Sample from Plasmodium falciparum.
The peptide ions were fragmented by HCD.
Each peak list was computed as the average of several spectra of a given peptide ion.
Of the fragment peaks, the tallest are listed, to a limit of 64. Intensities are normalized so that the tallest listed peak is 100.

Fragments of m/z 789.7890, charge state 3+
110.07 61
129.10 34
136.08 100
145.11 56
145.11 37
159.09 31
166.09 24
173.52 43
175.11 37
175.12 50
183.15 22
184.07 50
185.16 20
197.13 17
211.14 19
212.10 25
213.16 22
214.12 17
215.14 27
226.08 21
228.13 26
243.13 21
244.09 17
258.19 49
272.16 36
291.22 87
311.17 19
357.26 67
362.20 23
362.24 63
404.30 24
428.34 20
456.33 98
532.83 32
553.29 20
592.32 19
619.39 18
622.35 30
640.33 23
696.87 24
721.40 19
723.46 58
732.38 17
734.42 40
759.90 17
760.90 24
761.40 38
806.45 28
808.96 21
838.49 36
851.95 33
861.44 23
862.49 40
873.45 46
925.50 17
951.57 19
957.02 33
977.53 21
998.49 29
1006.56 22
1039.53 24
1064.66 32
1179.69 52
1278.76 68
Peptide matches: {"(+144.10)-IVVYDQNIVDLIDK(+144.10)YLR": 0.99}
Modifications: an iTRAQ 4-plex tag on the N-terminus and an iTRAQ 4-plex tag on K14 | Chemical formula: C104[13C]6H179N25[15N]2O30
Peak labels:
136.08 → imm Y
145.11 → intact tag
175.12 → y1
258.19 → b1
357.26 → b2
362.20 → internal VVY
362.24 → y4++
428.34 → a3
456.33 → b3
532.83 → y7++
619.39 → b4
723.46 → y4
734.42 → b5
808.96 → y12-NH3++
838.49 → y5
862.49 → b6
951.57 → y6
1064.66 → y7
1179.69 → y8
1278.76 → y9